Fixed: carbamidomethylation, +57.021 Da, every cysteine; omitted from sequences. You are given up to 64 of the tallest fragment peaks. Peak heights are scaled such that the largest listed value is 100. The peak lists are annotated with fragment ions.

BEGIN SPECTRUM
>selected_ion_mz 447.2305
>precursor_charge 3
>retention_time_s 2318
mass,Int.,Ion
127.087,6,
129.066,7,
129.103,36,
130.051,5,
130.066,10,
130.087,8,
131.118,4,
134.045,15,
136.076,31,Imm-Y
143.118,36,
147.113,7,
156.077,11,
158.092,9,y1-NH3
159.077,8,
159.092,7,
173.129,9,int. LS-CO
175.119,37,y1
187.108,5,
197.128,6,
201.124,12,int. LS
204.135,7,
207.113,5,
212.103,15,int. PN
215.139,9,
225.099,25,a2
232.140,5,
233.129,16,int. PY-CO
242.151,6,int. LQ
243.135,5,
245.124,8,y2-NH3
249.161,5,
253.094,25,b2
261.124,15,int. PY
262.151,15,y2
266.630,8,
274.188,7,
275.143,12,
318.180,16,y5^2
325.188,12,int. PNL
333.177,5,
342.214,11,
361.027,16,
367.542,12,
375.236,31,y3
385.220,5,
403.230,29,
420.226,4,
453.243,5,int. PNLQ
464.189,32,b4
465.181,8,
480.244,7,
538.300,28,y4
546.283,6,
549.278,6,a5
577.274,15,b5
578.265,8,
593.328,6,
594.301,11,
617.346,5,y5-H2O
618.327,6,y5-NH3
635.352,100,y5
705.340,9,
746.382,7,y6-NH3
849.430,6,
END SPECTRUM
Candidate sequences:
1. DHPNLQPYLSR | 0.99
Modifications: none; Elemental formula: C59H90N18O18; Theoretical neutral mass: 1338.6680 Da; Error: +1.2 ppm; Intensity explained: 56%; Bond coverage: 8 of 10; Protein: Gamma-crystallin D (CRYGD, P07320); Position in protein: 22-32; Observed mass: 1338.670 Da; Peptide ends: one end was not made by the enzyme

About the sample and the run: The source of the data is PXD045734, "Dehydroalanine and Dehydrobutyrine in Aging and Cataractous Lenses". The biological material was derived from Homo sapiens. Recorded for this sample: material: lens fiber cells; extract: urea-insoluble fraction; lens region: inner nucleus. The digestion used trypsin. Instrument: Q Exactive (fragmentation by HCD).